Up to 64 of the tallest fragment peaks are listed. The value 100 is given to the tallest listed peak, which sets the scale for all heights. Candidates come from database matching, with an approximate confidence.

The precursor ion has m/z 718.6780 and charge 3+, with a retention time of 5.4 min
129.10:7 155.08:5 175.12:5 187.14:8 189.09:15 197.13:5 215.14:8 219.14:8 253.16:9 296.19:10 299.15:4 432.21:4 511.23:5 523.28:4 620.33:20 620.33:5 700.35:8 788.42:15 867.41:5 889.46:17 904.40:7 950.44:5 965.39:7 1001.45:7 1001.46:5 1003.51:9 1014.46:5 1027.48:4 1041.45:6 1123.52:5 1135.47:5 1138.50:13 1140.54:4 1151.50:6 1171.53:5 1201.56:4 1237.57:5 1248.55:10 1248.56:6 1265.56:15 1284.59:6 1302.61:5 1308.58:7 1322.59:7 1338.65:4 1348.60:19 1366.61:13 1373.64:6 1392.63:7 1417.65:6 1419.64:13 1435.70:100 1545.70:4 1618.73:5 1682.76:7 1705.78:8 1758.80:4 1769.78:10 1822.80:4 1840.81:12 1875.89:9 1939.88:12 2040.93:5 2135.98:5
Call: LTVASHEEM[+15.9949]HNTAPPGPGHR
Estimated confidence: firm, 99%
Also possible: none
Modified residues: oxidation on M9
Share of listed intensity explained: 46%
Bonds covered: 14 of 19
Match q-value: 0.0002
Stretches of unproven order: A13-P14, G16-H19
Identified fragments: 155.08 is internal-PG; 175.12 is y1; 197.13 is b2-H2O; 215.14 is b2; 296.19 is b3-H2O; 523.28 is y5; 620.33 is y6; 700.35 is y7-NH3; 788.42 is y8; 867.41 is b8; 889.46 is y9; 1003.51 is y10; 1014.46 is b9; 1201.56 is b11-CH4SO; 1237.57 is a11; 1265.56 is b11; 1302.61 is b12-CH4SO; 1348.60 is b12-H2O; 1366.61 is b12; 1373.64 is b13-CH4SO; 1419.64 is b13-H2O; 1545.70 is y14; 1682.76 is y15; 1705.78 is y16-CH4SO; 1769.78 is y16; 1822.80 is y17-H2O; 1840.81 is y17; 1875.89 is y18-CH4SO; 1939.88 is y18; 2040.93 is y19

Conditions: The protease here was trypsin.